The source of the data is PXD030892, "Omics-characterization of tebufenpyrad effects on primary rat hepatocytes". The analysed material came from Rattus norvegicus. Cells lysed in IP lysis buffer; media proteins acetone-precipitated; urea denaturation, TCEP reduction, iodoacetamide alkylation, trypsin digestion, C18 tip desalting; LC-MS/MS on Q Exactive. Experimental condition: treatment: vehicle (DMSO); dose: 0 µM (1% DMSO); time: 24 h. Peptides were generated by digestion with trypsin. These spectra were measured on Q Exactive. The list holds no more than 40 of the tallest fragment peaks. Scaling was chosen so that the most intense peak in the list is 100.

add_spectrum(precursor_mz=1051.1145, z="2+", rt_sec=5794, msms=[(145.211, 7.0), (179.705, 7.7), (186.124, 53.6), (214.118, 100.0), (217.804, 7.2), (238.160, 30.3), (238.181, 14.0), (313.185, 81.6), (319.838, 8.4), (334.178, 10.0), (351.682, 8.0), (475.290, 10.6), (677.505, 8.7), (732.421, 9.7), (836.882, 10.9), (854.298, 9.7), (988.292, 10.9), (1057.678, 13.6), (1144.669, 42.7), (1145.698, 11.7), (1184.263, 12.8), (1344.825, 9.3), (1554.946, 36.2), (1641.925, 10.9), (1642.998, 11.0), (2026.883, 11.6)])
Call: NVVFSPLSISAALTILSLGAK
Match confidence: 0.90
Modified residues: none
Molecular formula: C97H165N23O28
Monoisotopic mass: 2100.2194 Da
Bond coverage: 6 of 20
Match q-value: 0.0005
Measured neutral mass: 2100.214 Da
Order not fixed by the main ion series: N1-V2, F4-S5, P6-L7, S8-S10, A11-L16, S17-K21
Labelled peaks: 186.124 a2+ | 214.118 b2+ | 313.185 b3+ | 334.178 internal VFS | 475.290 y5+ | 1057.678 y11+ | 1344.825 y14+ | 1554.946 y16+